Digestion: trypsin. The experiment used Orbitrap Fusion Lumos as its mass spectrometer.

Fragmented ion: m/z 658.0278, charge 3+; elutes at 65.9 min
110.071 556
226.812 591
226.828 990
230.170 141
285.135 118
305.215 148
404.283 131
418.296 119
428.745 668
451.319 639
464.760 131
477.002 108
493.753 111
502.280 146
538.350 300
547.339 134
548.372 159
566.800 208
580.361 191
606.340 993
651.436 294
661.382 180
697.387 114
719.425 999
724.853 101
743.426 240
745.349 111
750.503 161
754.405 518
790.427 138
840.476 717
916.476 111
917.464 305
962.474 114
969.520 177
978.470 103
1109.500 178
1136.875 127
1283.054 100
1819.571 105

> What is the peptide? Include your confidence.
[TMTpro]-VSDIHFEPYEK[TMTpro]
Probability correct: 99%
Could also be: none found

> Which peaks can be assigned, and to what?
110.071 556 imm. H
226.812 591 unknown
226.828 990 unknown
230.170 141 unknown
285.135 118 int(HF)
305.215 148 cleaved tag
404.283 131 b1
418.296 119 unknown
428.745 668 b5^2
451.319 639 y1
464.760 131 unknown
477.002 108 unknown
493.753 111 unknown
502.280 146 b6^2
538.350 300 unknown
547.339 134 unknown
548.372 159 unknown
566.800 208 b7^2
580.361 191 y2
606.340 993 b3
651.436 294 unknown
661.382 180 unknown
697.387 114 unknown
719.425 999 b4
724.853 101 unknown
743.426 240 y3
745.349 111 unknown
750.503 161 unknown
754.405 518 unknown
790.427 138 unknown
840.476 717 y4
916.476 111 unknown
917.464 305 unknown
962.474 114 unknown
969.520 177 y5
978.470 103 unknown
1109.500 178 unknown
1136.875 127 unknown
1283.054 100 unknown
1819.571 105 unknown
Likely co-fragmented peptide: [TMTpro]-IENENGM[Oxidation]IVLSK[TMTpro] [z=3] - y2 538.350, b2 547.339, y3 651.436, b3 661.382, y4 750.503, b4 790.427